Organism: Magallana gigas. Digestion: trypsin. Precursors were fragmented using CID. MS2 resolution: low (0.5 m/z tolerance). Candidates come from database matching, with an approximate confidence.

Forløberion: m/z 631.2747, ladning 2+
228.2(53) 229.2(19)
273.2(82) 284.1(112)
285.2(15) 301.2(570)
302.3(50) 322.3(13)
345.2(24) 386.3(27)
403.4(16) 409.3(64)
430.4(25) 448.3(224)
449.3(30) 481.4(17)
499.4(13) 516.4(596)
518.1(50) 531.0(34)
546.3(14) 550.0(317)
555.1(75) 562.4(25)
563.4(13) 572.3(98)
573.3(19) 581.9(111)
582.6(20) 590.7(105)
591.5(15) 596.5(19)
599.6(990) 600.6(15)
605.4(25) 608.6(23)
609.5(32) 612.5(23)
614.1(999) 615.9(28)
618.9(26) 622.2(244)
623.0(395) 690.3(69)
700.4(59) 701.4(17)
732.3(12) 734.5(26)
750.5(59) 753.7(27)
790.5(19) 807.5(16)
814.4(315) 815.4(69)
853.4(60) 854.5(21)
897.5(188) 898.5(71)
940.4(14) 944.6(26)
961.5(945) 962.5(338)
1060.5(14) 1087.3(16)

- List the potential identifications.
  YHFNQYSM[Oxidation]R
Conf.: near certain

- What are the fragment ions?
  961.5 -> y7; 301.2 -> b2; 962.5 -> y7 isotope; 550.0 -> y8++; 814.4 -> y6; 622.2 -> prec-H2O++; 448.3 -> b3; 284.1 -> b2-NH3; 572.3 -> y4; 273.2 -> a2; 690.3 -> b5; 815.4 -> y6 isotope; 409.3 -> y3; 853.4 -> b6; 700.4 -> y5; 449.3 -> b3 isotope; 430.4 -> b3-H2O; 562.4 -> b4; 854.5 -> b6 isotope; 573.3 -> y4 isotope; 701.4 -> y5 isotope; 940.4 -> b7

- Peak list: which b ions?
  b2, b3, b4, b5, b6 and b7.

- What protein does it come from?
  Uncharacterized protein (CGI_10010434, K1QE43), residues 87 to 95 (shared; other genes: 3).

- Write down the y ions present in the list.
  y3, y4, y5, y6, y7 and y8.

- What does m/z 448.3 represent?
  The peak at m/z 448.3 comes from b3, that is, the first 3 residues (YHF), charge 1+.